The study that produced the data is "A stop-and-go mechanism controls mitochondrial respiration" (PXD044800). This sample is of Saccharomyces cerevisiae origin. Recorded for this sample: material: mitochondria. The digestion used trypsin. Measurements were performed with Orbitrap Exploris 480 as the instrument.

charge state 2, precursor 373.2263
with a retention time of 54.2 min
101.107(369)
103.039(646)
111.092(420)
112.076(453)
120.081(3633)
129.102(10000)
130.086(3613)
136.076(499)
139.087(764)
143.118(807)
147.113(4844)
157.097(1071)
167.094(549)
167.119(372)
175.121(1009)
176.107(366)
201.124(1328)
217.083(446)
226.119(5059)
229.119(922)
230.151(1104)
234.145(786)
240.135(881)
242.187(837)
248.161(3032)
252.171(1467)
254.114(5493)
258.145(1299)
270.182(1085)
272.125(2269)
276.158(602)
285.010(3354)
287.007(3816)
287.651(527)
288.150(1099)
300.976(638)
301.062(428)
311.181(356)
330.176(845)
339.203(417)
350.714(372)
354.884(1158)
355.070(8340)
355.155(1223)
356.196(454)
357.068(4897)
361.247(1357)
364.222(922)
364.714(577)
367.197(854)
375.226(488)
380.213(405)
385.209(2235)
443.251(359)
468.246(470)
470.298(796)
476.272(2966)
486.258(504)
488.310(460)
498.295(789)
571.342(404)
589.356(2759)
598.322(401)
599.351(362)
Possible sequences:
1) VGDILTK, probability 0.90
Modified residues: none
Formula: C33H60N8O11
Precursor mass error: -0.1 ppm
Share of listed intensity explained: 45%
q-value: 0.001
Peak assignments: imm. K (101.107), a2 (129.102), y1-NH3 (130.086), b2-H2O (139.087), y1 (147.113), b2 (157.097), internal DI-CO (201.124), internal DI (229.119), y2-H2O (230.151), y2 (248.161), b3-H2O (254.114), b3 (272.125), y3 (361.247), p-H2O++ (364.222), p-NH3++ (364.714), b4-H2O (367.197), b4 (385.209), internal DILT (443.251), a5 (470.298), b5 (498.295), y5-H2O (571.342), y5 (589.356)